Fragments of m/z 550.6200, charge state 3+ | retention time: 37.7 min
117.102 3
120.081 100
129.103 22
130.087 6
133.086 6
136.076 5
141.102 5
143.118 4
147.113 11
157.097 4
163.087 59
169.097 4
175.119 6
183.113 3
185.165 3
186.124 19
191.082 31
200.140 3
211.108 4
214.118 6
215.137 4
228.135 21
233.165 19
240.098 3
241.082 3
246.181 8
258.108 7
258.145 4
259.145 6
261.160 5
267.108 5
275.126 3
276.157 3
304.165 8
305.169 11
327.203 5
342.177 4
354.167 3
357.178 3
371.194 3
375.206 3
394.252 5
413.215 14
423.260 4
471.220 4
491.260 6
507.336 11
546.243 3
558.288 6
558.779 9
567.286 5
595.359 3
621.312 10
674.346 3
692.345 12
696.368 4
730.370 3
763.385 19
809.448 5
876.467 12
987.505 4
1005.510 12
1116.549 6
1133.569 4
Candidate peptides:
* [+43.0058]-FLNVQELAAAHHEK, almost certain, 99%
PTMs: carbamylation on the N-terminus
Molecular formula: C73H112N22O22
Calculated mass: 1648.8322 Da
Explained intensity: 74%
Species: Homo sapiens
Residues the ladder does not order: N3-V4, A10-H11
Peaks accounted for: immonium F 120.081, y1-H2O 129.103, y1-NH3 130.087, y1 147.113, a1 163.087, NV-CO internal 186.124, b1 191.082, LN-CO internal 200.140, NV internal 214.118, LN internal 228.135, QE-H2O internal 240.098, QE internal 258.108, y2-H2O 258.145, HE internal 267.108, HH internal 275.126, y2 276.157, b2 304.165, LNV internal 327.203, NVQ internal 342.177, VQE internal 357.178, QEL internal 371.194, y3 413.215, NVQE internal 471.220, y10-H2O++ 558.288, y10-NH3++ 558.779, y10++ 567.286, y5 621.312, y6 692.345, y7 763.385, y8 876.467, y9-H2O 987.505, y9 1005.510, y10-NH3 1116.549, y10 1133.569

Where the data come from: Source organism: Homo sapiens. Recorded for this sample: material: lung tissue; clinical group: adjacent non-tumor lung; method: label-free LC-MS/MS, Q Exactive, basic reversed-phase fractionation; fraction: bRPLC fraction 01. Peptides were generated by digestion with trypsin. The spectra were recorded with HCD fragmentation.